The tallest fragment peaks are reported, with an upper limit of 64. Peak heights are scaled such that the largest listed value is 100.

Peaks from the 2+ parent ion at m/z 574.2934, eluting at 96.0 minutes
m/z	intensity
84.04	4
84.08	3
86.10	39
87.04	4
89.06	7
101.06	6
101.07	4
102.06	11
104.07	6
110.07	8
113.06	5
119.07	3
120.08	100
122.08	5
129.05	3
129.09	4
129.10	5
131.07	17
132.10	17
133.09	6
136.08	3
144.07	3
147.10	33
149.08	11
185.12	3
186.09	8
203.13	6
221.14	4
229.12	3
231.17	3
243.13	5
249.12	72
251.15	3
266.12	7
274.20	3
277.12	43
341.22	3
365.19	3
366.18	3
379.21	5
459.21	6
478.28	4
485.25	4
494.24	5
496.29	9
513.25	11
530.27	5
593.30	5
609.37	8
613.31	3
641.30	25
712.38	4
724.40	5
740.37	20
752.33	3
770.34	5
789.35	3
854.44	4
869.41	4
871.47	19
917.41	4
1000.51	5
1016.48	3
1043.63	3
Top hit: FEFDIHQVI
Chance of being right: 99%
Modifications: none | Elemental formula: C55H78N12O15 | Precursor mass error: +1.1 ppm | Explained intensity: 64% | Cleavages seen: 7 of 8 | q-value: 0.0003 | From protein: Nuclear pore complex protein Nup85 (NUP85, Q9BW27) | Protein positions: 353-361 | Taxon: Homo sapiens | Neutral mass: 1146.572 Da | Stretches of unproven order: H6-Q7
Fragment assignments:
| m/z | ion |
|---|---|
| 84.04 | immonium E-H2O |
| 86.10 | immonium L/I |
| 101.07 | immonium Q |
| 102.06 | immonium E |
| 110.07 | immonium H |
| 120.08 | immonium F |
| 132.10 | y1 |
| 229.12 | internal-DI |
| 231.17 | y2 |
| 249.12 | a2 |
| 251.15 | internal-IH |
| 266.12 | internal-HQ |
| 277.12 | b2 |
| 341.22 | y3-H2O |
| 365.19 | internal-HQV |
| 366.18 | internal-DIH |
| 379.21 | internal-IHQ |
| 459.21 | b7^2+ |
| 478.28 | y4-H2O |
| 494.24 | internal-DIHQ |
| 496.29 | y4 |
| 513.25 | internal-FDIH |
| 609.37 | y5 |
| 724.40 | y6 |
| 854.44 | y7-NH3 |
| 871.47 | y7 |
| 917.41 | b7 |
| 1000.51 | y8 |
| 1016.48 | b8 |

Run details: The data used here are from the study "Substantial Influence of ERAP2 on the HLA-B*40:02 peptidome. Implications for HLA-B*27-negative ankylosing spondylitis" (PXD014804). The sample comes from Homo sapiens. HLA class I peptides immunopurified from 1x10^9 cells with W6/32 antibody, eluted with 1% TFA, 5 kDa filtered; Reprosil C18-Aqua capillary column, 180 min 7-40% acetonitrile gradient, Q Exactive Plus data-dependent MS/MS. Sample details: strain: HMy2.C1R transfected with HLA-B*40:02; material: B lymphoblastoid cells; extract: HLA class I-bound peptides (W6/32 immunoaffinity, acid elution). Digestion: none; peptides measured without protease treatment. Dissociation method: HCD.